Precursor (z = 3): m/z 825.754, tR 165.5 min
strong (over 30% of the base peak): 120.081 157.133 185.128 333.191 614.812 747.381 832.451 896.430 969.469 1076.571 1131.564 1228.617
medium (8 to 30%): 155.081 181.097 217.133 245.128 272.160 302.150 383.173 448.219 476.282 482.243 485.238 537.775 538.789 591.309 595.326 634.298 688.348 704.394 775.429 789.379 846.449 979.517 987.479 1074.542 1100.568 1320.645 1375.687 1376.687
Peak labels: none
Best candidate: unassigned
Measured neutral mass: 2474.240 Da

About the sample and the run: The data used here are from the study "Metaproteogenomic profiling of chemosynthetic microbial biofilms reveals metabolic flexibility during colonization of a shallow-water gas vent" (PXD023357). Proteolysis was carried out with trypsin.